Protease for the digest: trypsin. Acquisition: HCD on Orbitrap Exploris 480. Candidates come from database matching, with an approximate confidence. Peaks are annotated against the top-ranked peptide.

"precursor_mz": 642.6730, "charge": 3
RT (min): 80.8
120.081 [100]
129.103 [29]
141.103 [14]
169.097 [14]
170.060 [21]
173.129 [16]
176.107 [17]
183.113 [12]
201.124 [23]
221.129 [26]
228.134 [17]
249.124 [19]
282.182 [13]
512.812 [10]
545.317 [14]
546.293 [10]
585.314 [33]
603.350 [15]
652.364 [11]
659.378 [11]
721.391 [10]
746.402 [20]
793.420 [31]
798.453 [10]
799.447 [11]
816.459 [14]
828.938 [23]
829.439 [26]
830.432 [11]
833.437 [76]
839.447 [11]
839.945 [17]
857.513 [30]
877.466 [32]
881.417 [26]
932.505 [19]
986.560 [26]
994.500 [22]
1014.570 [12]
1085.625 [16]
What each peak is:
F immonium	120.081
y8	833.437
y1-H2O	129.103
b8	881.417
a2	221.129
y2-NH3	201.124
b9	994.500
y7	746.402
b2	249.124
y9	932.505
y16 2+ iso1	839.945
NI internal	228.134
y6	659.378
y16 2+	839.447
y16-H2O 2+	830.432
y5	546.293
y14-H2O 2+	721.391
Suggested sequence: FTFAGKDNIVSSLDNVAK
Probability: 0.90
PTMs: none | Elemental formula: C86H136N22O28 | Theoretical neutral mass: 1924.9894 Da | Error: +4.0 ppm | Backbone bonds with an ion: 7 of 17 | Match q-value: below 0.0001